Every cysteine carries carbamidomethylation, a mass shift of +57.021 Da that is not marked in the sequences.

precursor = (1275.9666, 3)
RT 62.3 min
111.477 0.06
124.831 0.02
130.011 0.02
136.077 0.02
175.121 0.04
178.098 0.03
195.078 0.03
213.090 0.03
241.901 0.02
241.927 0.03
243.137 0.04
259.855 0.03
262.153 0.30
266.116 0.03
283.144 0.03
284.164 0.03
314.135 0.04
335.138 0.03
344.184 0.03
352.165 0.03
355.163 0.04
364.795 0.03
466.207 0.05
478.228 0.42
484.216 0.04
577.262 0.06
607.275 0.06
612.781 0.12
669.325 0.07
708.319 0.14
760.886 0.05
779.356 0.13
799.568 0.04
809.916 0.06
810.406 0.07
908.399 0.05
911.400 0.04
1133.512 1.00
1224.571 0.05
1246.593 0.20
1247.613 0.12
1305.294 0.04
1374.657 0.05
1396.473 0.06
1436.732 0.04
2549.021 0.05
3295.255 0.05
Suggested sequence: NPASNPASDGLEAIVTVTETLEELQLPQEATESESR - 90%
Mass error: +8.9 ppm | Intensity explained: 71% | Bonds covered: 15 of 35 | Precursor neutral mass: 3824.878 Da
Interpreted peaks:
y1: 175.121
b2-NH3: 195.078
int(LE): 243.137
y2: 262.153
b3-NH3: 266.116
b3: 283.144
int(ETL): 344.184
b4-H2O: 352.165
int(PQE): 355.163
b5-H2O: 466.207
y4: 478.228
b5: 484.216
y5: 607.275
y6: 708.319
y7: 779.356
y8: 908.399
b10: 911.400
y10: 1133.512
b13: 1224.571
y11: 1246.593
y12: 1374.657
b15: 1436.732

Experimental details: The sample was sourced from Homo sapiens. The fragments were produced by HCD.